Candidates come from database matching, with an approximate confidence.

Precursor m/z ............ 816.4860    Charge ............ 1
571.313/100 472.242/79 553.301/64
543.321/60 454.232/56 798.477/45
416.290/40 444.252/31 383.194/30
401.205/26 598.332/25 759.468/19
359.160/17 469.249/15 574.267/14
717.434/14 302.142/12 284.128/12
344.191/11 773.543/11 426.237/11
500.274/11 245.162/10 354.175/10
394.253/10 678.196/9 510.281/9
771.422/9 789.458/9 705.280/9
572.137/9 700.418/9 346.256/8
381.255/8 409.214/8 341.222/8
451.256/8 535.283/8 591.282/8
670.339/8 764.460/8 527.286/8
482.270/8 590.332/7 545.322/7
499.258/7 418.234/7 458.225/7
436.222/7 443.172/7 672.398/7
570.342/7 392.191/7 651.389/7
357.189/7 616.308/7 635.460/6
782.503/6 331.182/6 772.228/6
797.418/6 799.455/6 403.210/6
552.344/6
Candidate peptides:
1. GLTEAVKV (0.99)
Backbone bonds with an ion: 4 of 7
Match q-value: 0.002
Organism: Homo sapiens
Neutral mass: 815.479 Da
Order not shown by the fragments: L2-E4, K7-V8
Labelled peaks: 284.128 (internal TEA-H2O); 302.142 (internal TEA); 383.194 (b4-H2O+); 401.205 (b4+); 416.290 (y4+); 444.252 (a5+); 454.232 (b5-H2O+); 472.242 (b5+); 543.321 (a6+); 553.301 (b6-H2O+); 571.313 (b6+); 759.468 (y7+); 798.477 (prec-H2O+); 799.455 (prec-NH3+)

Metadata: The sample analysed here came from Homo sapiens. Prep note: protease digestion skipped. Instrument of acquisition: timsTOF SCP.